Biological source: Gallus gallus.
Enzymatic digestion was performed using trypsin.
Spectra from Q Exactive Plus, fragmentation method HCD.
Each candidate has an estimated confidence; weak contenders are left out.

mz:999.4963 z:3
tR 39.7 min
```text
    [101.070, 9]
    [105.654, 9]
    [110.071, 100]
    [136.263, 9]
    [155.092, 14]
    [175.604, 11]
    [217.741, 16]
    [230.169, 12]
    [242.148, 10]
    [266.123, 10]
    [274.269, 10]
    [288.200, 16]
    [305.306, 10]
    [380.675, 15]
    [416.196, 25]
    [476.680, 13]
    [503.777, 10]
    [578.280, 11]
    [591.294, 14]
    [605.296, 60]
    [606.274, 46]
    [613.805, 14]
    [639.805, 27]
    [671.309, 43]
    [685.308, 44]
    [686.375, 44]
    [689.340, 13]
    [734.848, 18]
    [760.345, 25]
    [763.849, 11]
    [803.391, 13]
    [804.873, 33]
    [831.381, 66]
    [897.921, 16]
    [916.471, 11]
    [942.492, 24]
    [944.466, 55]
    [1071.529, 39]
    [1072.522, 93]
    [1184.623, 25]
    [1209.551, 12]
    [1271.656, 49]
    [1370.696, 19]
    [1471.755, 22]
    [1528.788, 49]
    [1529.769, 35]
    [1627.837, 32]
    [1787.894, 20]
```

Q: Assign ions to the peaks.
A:
m/z 288.200: y2
m/z 686.375: y6
m/z 942.492: y8
m/z 1071.529: y9
m/z 1184.623: y10
m/z 1271.656: y11
m/z 1370.696: y12
m/z 1471.755: y13
m/z 1528.788: y14
m/z 1627.837: y15
m/z 1787.894: y16
m/z 606.274: b3
m/z 760.345: b5
m/z 831.381: b6
m/z 944.466: b7
m/z 1072.522: b8
m/z 605.296: b9^2
m/z 685.308: b10^2
m/z 734.848: b11^2
m/z 804.873: b13-18^2
m/z 897.921: b15-18^2
m/z 578.280: a3
m/z 803.391: a6
m/z 916.471: a7
m/z 242.148: internal-LQ
m/z 266.123: internal-QH
m/z 101.070: immonium Q
m/z 110.071: immonium H
m/z 230.169: cleaved tag

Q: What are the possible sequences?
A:
1) [TMT6plex]-SC[Carbamidomethyl]EPGALQHC[Carbamidomethyl]VGTVSIEQQPTAELR, probability 99%

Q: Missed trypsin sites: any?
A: Missed cleavages: none.